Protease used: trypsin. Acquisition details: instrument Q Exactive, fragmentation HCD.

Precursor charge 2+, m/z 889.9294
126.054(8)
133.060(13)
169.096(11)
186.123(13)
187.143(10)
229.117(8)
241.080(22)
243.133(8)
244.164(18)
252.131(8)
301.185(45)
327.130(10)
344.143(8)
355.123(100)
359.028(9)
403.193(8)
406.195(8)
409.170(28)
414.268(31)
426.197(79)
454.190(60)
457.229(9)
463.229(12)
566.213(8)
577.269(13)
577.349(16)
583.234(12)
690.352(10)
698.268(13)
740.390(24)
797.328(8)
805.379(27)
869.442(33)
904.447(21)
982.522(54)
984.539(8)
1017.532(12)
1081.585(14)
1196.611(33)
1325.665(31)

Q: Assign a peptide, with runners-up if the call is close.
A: [Gln->pyro-Glu]-QENVEDVLEYYLGPK
Assignment confidence: 99%
Other possibilities: none close

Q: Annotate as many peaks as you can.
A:
355.123 → b_3
426.197 → a_4
454.190 → b_4
982.522 → y_8
301.185 → y_3
869.442 → y_7
1196.611 → y_10
414.268 → y_4
1325.665 → y_11
740.390 → y_6
241.080 → b_2
244.164 → y_2
1081.585 → y_9
583.234 → b_5
327.130 → a_3
457.229 → int(EDVL)
229.117 → int(VE)
797.328 → b_7
566.213 → b_5-NH3
344.143 → int(VED)
406.195 → int(LEY)
243.133 → int(LE)

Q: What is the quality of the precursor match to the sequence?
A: m/z calculated: 889.9278. Resulting error: +1.8 ppm.